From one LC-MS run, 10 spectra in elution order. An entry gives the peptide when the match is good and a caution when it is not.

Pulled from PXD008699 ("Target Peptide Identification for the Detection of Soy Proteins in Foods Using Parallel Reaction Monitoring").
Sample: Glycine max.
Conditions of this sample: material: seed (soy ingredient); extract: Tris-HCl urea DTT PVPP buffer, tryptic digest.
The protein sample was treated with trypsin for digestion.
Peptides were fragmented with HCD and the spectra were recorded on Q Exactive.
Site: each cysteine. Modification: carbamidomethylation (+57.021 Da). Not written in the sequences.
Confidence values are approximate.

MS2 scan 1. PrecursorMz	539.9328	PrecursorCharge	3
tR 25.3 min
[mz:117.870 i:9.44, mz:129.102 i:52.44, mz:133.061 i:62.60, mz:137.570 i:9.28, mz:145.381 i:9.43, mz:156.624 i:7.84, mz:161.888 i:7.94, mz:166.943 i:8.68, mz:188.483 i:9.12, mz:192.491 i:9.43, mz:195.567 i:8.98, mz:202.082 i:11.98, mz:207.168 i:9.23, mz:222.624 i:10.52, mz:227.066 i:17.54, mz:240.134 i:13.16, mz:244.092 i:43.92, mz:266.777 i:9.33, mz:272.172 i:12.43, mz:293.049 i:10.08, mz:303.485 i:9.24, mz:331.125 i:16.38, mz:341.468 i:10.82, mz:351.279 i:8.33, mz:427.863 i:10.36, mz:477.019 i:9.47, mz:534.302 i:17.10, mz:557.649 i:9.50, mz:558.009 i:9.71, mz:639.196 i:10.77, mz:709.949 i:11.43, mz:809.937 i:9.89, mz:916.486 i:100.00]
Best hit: DQNSEKPGEVYVPR
How sure: highly likely
Mods: none
Cleavages seen: 4 of 13
Fragment assignments: 916.486 y8, 244.092 b2, 227.066 b2-17, 534.302 y4, 331.125 internal NSE, 272.172 y2

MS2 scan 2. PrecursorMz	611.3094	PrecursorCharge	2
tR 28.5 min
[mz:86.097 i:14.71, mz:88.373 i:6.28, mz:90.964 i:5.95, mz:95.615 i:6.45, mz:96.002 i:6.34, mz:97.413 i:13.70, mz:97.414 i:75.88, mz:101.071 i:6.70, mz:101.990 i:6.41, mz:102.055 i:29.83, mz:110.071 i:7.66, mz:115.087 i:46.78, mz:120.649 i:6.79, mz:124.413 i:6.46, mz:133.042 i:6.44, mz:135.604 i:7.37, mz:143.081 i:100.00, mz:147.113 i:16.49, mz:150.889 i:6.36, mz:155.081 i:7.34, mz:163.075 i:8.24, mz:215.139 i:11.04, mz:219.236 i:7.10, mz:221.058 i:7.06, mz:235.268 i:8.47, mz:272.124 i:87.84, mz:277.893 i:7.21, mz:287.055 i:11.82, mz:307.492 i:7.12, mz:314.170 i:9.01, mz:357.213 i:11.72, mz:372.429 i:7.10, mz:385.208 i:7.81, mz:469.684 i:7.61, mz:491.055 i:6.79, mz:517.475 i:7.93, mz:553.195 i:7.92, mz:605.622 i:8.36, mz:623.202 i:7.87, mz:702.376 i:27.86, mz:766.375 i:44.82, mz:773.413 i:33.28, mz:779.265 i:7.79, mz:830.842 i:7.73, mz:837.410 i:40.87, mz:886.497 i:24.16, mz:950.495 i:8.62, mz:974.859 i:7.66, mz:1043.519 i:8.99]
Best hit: AAELASM[Oxidation]SAGAVK
How sure: highly likely
Mods: oxidation on M7
Cleavages seen: 5 of 12
Fragment assignments: 143.081 b2, 272.124 b3, 115.087 a2, 766.375 y8, 837.410 y9, 773.413 y9-64, 102.055 E immonium, 702.376 y8-64, 886.497 y10-64, 147.113 y1, 86.097 L/I immonium, 357.213 y4-17, 314.170 internal AEL, 950.495 y10, 385.208 b4

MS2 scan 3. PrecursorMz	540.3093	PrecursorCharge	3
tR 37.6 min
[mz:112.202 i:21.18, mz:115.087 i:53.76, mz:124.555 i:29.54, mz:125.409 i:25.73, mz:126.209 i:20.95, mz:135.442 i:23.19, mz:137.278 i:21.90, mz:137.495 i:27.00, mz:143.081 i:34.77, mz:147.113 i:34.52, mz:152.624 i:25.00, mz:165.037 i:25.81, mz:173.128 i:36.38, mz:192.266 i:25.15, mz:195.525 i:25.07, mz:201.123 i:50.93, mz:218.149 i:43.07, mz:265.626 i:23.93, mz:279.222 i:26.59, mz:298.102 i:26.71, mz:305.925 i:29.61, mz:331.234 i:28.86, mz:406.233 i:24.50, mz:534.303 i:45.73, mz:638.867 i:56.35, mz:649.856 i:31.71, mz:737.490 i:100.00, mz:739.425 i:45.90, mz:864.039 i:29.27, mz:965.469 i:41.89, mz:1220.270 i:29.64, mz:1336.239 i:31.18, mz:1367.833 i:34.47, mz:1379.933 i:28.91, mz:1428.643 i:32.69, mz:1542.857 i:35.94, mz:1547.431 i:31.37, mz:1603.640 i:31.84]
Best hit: AASILSSHDPPIVLAK
How sure: highly likely
Mods: none
Cleavages seen: 6 of 15
Fragment assignments: 737.490 y7, 638.867 y12^2, 115.087 a2, 201.123 y2-17, 534.303 precursor-18^3, 218.149 y2, 143.081 b2, 147.113 y1, 331.234 y3

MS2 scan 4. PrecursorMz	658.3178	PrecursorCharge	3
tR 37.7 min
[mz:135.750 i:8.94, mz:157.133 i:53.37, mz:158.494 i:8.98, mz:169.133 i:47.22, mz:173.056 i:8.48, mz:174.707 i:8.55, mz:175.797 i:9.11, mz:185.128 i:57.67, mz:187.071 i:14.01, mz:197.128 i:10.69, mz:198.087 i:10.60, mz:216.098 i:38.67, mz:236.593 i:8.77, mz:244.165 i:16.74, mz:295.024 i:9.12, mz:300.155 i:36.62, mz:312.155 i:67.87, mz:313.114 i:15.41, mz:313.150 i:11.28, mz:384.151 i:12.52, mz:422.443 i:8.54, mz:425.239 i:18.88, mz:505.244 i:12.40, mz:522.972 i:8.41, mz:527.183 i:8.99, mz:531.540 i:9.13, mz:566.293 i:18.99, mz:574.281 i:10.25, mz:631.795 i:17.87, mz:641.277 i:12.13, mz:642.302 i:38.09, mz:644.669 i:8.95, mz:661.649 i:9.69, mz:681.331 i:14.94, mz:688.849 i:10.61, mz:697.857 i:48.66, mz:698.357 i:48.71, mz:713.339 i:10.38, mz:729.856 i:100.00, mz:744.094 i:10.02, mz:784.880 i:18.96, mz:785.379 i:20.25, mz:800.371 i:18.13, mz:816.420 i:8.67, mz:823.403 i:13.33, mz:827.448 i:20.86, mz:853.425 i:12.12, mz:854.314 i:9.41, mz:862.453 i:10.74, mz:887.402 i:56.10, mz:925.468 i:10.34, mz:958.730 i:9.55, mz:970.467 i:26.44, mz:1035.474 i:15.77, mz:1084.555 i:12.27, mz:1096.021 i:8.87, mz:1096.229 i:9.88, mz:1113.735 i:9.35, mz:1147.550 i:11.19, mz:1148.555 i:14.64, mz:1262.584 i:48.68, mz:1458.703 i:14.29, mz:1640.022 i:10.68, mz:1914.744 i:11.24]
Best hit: IADSQPVDLFSSAHNM[Oxidation]PK
How sure: almost certain
Mods: oxidation on M16
Cleavages seen: 12 of 17
Fragment assignments: 729.856 y13^2, 312.155 internal PVD, 185.128 b2, 887.402 y8, 157.133 a2, 698.357 y13-64^2 iso1, 1262.584 y11, 697.857 y13-64^2, 169.133 internal PV-28, 216.098 internal SQ, 642.302 y5, 300.155 b3, 970.467 y9-64, 785.379 y14-17^2, 784.880 y14-18^2, 425.239 internal PVDL, 800.371 y7, 631.795 y11^2, 244.165 y2, 681.331 y12^2, 1148.555 y10 iso1, 1458.703 y13, 187.071 internal AD, 823.403 y8-64, 505.244 y4, 313.150 internal SQP, 1147.550 y10, 197.128 internal PV, 198.087 internal SQ-18, 713.339 y6, 574.281 y10^2

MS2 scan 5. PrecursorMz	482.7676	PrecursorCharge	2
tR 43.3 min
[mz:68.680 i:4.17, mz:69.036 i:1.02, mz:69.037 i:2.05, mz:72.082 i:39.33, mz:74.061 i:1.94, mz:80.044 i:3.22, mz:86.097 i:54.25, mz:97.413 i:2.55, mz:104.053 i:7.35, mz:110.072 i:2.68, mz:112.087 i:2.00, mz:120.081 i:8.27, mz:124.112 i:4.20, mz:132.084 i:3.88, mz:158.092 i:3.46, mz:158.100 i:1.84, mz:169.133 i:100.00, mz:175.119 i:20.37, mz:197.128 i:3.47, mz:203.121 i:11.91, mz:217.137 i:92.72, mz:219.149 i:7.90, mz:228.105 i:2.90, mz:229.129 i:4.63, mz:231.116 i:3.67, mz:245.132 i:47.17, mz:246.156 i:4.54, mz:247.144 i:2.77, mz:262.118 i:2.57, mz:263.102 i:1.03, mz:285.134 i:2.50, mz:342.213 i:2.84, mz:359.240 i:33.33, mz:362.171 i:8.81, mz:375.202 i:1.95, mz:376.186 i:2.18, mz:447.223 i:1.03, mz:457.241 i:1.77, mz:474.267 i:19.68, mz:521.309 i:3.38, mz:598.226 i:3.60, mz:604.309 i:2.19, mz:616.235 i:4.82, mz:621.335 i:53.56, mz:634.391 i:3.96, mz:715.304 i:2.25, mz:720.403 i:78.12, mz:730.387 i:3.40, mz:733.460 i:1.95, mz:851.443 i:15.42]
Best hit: LMVFDLAR
How sure: almost certain
Mods: none
Cleavages seen: 7 of 7
Fragment assignments: 217.137 a2, 720.403 y6, 86.097 L/I immonium, 621.335 y5, 245.132 b2, 72.082 V immonium, 359.240 y3, 175.119 y1, 474.267 y4, 851.443 y7, 203.121 internal MV-28, 362.171 internal VFD, 120.081 F immonium, 219.149 internal VF-28, 104.053 M immonium, 229.129 y2-17, 246.156 y2, 231.116 internal MV, 158.092 y1-17, 342.213 y3-17, 247.144 internal VF, 604.309 y5-17, 376.186 internal FDL, 112.087 R-17 immonium, 457.241 y4-17, 263.102 internal FD, 447.223 internal FDLA

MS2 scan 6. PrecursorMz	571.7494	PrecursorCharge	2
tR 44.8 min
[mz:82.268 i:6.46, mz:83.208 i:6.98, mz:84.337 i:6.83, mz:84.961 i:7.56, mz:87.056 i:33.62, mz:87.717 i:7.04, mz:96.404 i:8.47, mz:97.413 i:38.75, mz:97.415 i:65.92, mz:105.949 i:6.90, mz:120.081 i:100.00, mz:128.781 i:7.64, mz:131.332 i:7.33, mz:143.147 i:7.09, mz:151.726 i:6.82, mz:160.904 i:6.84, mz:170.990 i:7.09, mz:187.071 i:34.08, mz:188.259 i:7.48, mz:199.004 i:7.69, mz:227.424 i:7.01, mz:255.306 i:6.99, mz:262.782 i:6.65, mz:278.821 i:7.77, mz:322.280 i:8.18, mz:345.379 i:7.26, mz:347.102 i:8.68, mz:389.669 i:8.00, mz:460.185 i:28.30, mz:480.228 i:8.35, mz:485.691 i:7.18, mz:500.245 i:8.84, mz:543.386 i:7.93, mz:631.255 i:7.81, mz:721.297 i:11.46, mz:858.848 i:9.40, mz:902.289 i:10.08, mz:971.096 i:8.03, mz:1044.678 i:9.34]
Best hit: CADLFNFANA
How sure: highly likely
Mods: only the fixed ones
Cleavages seen: 3 of 9
Fragment assignments: 120.081 F immonium, 187.071 y2-17, 87.056 N immonium, 460.185 b4, 721.297 b6, 347.102 b3, 480.228 internal FNFA

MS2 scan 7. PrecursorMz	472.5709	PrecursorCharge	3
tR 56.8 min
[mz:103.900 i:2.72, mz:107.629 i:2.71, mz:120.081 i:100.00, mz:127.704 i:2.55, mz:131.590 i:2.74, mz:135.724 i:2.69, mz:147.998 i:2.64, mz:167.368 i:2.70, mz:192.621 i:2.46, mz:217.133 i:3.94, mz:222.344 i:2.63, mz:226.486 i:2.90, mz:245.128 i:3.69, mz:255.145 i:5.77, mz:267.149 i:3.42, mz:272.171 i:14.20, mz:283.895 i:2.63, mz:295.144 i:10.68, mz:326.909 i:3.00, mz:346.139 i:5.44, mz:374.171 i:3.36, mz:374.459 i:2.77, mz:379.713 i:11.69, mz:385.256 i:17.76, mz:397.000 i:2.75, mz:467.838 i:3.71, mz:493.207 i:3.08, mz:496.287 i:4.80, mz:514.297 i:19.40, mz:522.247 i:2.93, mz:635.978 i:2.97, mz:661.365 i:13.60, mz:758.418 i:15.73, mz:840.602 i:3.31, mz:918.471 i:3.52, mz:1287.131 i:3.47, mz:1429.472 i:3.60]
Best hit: ESFFFPFELPR
How sure: almost certain
Mods: none
Cleavages seen: 5 of 10
Fragment assignments: 120.081 F immonium, 514.297 y4, 385.256 y3, 758.418 y6, 272.171 y2, 661.365 y5, 379.713 y6^2, 295.144 internal FF, 255.145 y2-17, 346.139 b3-18, 496.287 y4-18, 217.133 internal FP-28, 245.128 internal FP, 267.149 internal FF-28, 374.171 internal PFE, 493.207 b4-18

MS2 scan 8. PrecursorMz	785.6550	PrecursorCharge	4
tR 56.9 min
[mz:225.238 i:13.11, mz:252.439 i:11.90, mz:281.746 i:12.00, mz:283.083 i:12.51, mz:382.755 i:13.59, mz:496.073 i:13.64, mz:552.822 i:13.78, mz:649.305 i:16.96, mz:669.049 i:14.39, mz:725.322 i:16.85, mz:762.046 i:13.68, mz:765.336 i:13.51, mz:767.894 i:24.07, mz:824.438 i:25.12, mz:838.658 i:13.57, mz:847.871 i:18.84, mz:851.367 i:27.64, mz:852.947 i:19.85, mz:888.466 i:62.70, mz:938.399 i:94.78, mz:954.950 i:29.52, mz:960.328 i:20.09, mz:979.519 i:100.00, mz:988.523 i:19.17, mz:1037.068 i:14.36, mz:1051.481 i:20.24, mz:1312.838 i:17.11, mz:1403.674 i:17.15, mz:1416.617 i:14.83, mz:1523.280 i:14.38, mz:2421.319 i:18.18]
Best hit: IREGTIAAEDILHDIGAISIISSDSQAMGR
How sure: highly likely
Mods: none
Cleavages seen: 9 of 29
Fragment assignments: 979.519 b19-18^2, 938.399 y9, 888.466 b17^2, 851.367 y8, 824.438 b15^2, 767.894 b14^2, 1051.481 y10, 852.947 b16^2, 988.523 b19^2, 649.305 y6

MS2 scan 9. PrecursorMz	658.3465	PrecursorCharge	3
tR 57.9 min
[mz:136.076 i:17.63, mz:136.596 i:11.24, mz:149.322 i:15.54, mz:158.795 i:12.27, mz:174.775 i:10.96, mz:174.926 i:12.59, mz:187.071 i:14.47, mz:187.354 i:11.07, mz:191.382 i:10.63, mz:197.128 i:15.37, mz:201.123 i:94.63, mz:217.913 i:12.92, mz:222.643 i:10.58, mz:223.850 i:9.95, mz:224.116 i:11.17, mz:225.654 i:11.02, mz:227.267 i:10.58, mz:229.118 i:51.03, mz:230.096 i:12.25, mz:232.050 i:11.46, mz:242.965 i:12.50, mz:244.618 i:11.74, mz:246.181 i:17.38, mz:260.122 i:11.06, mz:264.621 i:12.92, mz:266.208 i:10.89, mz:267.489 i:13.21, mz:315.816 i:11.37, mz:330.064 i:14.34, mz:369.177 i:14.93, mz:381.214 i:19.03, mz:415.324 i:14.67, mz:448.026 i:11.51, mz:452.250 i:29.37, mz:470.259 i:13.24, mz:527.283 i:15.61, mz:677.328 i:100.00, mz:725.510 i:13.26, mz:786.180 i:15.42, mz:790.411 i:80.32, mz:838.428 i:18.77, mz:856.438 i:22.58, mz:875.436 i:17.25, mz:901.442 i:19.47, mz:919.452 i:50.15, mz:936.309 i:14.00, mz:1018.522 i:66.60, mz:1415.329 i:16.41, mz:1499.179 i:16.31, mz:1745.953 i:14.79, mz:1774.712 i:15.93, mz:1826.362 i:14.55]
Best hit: EVLGAVGETVVEIGENMVK
How sure: highly likely
Mods: none
Cleavages seen: 8 of 18
Fragment assignments: 677.328 y6, 201.123 a2, 790.411 y7, 1018.522 y9, 229.118 b2, 919.452 y8, 452.250 b5-18, 856.438 b9, 901.442 y8-18, 381.214 b4-18, 838.428 b9-18, 246.181 y2, 187.071 internal GE, 470.259 b5

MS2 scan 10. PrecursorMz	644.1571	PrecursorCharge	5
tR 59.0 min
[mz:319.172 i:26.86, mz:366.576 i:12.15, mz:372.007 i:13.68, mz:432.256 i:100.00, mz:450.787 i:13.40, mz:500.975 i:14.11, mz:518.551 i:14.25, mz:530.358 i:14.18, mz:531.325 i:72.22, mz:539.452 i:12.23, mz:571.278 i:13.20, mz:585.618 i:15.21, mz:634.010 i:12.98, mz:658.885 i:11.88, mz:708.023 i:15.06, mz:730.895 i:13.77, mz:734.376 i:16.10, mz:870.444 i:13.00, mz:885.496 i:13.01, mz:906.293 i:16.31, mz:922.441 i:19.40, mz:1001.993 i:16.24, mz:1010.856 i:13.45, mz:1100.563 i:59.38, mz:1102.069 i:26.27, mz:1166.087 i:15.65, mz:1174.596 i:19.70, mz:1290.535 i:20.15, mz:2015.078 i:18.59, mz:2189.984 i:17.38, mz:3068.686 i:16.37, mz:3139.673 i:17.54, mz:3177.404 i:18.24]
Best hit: VVELMAKPNTLFLPHHADADFLLLVLSGR
How sure: about even
Fragment assignments: 432.256 y4, 531.325 y5, 1100.563 b20^2, 319.172 y3